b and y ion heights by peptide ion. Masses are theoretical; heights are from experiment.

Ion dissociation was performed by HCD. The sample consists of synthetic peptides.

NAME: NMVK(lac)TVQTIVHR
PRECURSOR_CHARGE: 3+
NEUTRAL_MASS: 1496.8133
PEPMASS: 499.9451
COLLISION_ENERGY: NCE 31
- 156.593   7 <y2++>
- 175.119   100 <y1>
- 246.091   50 <b2>
- 262.669   2 <y4++>
- 312.178   37 <y2>
- 323.665   12 <b5++>
- 345.159   44 <b3>
- 377.222   13 <y6++>
- 411.246   56 <y3>
- 426.756   6 <y7++>
- 477.280   18 <y8++>
- 524.330   47 <y4>
- 544.294   12 <b9++>
- 577.338   41 <y9++>
- 625.378   62 <y5>
- 626.872   1 <y10++>
- 646.323   9 <b5>
- 753.437   31 <y6>
- 852.505   33 <y7>
- 873.450   2 <b7>
- 953.553   49 <y8>
//

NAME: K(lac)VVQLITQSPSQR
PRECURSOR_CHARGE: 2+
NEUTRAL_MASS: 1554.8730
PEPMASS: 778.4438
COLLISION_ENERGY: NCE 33
- 175.119   34 <y1>
- 300.192   67 <b2>
- 399.260   48 <b3>
- 487.262   43 <y4>
- 527.319   18 <b4>
- 574.294   56 <y5>
- 640.403   23 <b5>
- 702.353   21 <y6>
- 803.401   97 <y7>
- 916.485   87 <y8>
- 1029.569   70 <y9>
- 1157.627   74 <y10>
- 1256.696   100 <y11>
- 1355.764   13 <y12>
//

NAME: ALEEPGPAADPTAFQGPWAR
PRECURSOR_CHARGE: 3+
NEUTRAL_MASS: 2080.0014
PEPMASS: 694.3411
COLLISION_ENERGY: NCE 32
- 175.119   19 <y1>
- 185.128   56 <b2>
- 246.156   9 <y2>
- 265.148   8 <y4++>
- 314.171   21 <b3>
- 432.235   4 <y3>
- 443.214   11 <b4>
- 466.741   3 <y8++>
- 529.288   25 <y4>
- 565.791   15 <y10++>
- 586.310   100 <y5>
- 623.304   2 <y11++>
- 714.368   45 <y6>
- 742.868   7 <y14++>
- 765.378   1 <b8>
- 771.378   1 <y15++>
- 819.905   10 <y16++>
- 836.415   3 <b9>
- 861.437   36 <y7>
- 932.474   25 <y8>
- 951.442   8 <b10>
- 1033.521   7 <y9>
- 1130.574   30 <y10>
- 1149.542   5 <b12>
- 1220.579   1 <b13>
- 1245.601   4 <y11>
- 1316.638   3 <y12>
- 1367.648   2 <b14>
- 1484.728   1 <y14>
//